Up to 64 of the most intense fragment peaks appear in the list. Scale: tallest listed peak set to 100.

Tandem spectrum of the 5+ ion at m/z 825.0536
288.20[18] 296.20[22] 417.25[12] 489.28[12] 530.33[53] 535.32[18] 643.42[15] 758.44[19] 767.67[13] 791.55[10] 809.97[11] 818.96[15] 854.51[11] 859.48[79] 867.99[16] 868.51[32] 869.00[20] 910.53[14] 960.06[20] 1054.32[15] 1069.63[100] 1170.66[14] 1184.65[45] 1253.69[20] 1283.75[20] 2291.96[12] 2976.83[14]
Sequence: DLLEDKLANKIPVVSVIAIMGTTEESAVDPLTDILELR
Est. probability: 90%
Theoretical neutral mass: 4120.2229 Da | Precursor error: +2.1 ppm | Share of listed intensity explained: 69% | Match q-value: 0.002 | Measured neutral mass: 4120.232 Da
Identified fragments: {"y2+": 288.20, "int(PVV)": 296.20, "y3+": 417.25, "y4+": 530.33, "y9++": 535.32, "y5+": 643.42, "y6+": 758.44, "b15-NH3++": 809.97, "y7+": 859.48, "b16++": 867.99, "b18++": 960.06, "y9+": 1069.63, "y10+": 1184.65, "b11+": 1253.69}

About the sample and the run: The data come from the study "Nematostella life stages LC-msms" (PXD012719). The biological source of the sample is Nematostella vectensis. The digest was prepared with trypsin. Mass spectrometer: Q Exactive. Fragmentation method: HCD.